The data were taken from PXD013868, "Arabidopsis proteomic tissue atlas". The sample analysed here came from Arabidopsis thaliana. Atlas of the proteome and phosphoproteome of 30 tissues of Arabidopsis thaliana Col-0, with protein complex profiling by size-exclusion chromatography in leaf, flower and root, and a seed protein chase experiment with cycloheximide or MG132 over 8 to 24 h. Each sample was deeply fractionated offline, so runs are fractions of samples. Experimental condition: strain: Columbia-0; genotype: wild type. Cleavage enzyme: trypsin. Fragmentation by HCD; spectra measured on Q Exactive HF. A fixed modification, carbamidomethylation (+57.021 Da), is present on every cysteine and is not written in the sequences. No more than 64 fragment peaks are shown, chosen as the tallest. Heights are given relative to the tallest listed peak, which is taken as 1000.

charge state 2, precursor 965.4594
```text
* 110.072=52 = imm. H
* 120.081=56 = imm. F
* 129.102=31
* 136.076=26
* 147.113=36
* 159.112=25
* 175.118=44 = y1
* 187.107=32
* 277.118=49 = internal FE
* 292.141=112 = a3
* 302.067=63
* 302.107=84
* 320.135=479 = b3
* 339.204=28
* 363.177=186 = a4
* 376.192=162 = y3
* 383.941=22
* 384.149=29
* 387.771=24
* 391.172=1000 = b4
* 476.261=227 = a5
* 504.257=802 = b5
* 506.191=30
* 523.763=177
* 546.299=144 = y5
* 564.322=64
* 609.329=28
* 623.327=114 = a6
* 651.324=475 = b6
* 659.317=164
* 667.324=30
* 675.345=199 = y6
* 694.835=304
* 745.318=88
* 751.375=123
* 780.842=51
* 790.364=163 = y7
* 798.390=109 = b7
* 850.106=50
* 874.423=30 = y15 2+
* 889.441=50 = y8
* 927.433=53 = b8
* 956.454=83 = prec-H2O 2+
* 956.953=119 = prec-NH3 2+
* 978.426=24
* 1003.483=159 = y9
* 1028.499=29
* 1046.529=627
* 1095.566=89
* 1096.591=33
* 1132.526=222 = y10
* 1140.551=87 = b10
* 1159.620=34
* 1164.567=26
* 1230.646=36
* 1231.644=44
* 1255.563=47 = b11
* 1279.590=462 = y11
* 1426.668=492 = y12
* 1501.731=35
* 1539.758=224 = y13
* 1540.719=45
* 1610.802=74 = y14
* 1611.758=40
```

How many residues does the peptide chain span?
The peptide has 17 residues.

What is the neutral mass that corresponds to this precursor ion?
1928.904 Da, found by subtracting 1.00728 from the m/z and multiplying the difference by 2.

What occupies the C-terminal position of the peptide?
Arginine, R.

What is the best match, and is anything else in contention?
[Gln->pyro-Glu]-QAHALFFENVDEGISNR 0.99

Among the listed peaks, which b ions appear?
b3, b4, b5, b6, b7, b8, b10 and b11.